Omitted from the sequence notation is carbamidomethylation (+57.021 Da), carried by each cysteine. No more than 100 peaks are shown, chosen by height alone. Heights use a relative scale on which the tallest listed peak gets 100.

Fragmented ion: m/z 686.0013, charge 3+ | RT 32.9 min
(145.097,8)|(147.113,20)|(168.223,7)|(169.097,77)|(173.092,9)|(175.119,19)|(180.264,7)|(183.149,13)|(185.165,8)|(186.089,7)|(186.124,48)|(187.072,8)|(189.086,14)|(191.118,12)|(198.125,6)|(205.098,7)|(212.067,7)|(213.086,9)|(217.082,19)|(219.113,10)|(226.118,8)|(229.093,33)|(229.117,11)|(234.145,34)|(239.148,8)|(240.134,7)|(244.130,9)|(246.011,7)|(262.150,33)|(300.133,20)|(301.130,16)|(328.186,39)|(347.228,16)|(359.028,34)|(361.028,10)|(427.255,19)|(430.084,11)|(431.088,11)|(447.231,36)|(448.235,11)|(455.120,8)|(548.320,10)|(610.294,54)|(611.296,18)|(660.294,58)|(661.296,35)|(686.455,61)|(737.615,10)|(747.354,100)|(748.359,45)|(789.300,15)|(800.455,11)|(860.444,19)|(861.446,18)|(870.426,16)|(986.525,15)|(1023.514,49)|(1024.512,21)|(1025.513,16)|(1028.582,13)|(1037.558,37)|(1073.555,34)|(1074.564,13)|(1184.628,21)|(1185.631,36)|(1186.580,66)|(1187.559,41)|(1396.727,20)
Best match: KQDSSNPIYYIHYANSR (99%)
Modified residues: none
Molecular formula: C91H134N26O29
Monoisotopic mass: 2054.9810 Da
Precursor mass error: +0.5 ppm
Matched intensity: 42%
Bonds covered: 9 of 16
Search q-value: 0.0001
From protein: Arginine--tRNA ligase (argS, P56128)
Species: Helicobacter pylori
Neutral mass: 2054.982 Da
Peak labels:
y1 +R 175.119
y2 +S 262.150
y4 +AN 447.231
y5 +Y 610.294
y6 +H 747.354
y7 +I 860.444
y8 +Y 1023.514
y9 +Y 1186.580
y11 +PI 1396.727
b6 660.294
b8 +PI 870.426
b2-H2O 239.148
b2-NH3 240.134
y4 M+1 448.235
y5 M+1 611.296
b6 M+1 661.296
y6 M+1 748.359
y7 M+1 861.446
y8 M+1 1024.512
y8 M+2 1025.513

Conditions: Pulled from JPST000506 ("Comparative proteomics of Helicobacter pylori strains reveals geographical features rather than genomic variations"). Sample conditions: organism: Helicobacter pylori. Protein digestion was performed with trypsin.